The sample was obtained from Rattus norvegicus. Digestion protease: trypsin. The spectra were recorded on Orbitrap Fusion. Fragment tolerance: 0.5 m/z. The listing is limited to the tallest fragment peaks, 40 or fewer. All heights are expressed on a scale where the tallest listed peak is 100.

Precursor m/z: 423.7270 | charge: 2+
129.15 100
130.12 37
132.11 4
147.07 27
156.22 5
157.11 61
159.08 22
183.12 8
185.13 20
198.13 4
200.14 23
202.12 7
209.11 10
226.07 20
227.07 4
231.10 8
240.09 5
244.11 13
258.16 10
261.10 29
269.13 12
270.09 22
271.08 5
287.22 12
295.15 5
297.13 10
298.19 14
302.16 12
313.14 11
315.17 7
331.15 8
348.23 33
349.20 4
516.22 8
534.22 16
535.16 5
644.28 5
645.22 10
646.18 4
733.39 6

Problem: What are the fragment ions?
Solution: y(1) +K at 147.07 | y(2) +N at 261.10 | y(3) +S at 348.23 | y(4) +W at 534.22 | y(6) +AQ at 733.39 | b(2) +LA at 185.13 | b(3) +Q at 313.14 | y(1)-H2O at 129.15 | y(2)-NH3 at 244.11 | y(3)-NH3 at 331.15 | y(4)-H2O at 516.22 | y(5)-H2O at 644.28 | y(5)-NH3 at 645.22 | b(3)-H2O at 295.15 | a(2) at 157.11 | W immonium at 159.08 | y(4) 13C at 535.16 | y(5)-NH3 13C at 646.18

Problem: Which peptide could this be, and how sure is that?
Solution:
  LAQWSNK: 0.99

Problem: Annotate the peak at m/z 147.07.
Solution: At m/z 147.07 the ion is y(1), which denotes the last residue (K), charge 1+.

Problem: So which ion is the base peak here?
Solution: What appears at m/z 129.15 is y(1)-H2O, namely the last residue (K), charge 1+ after loss of water.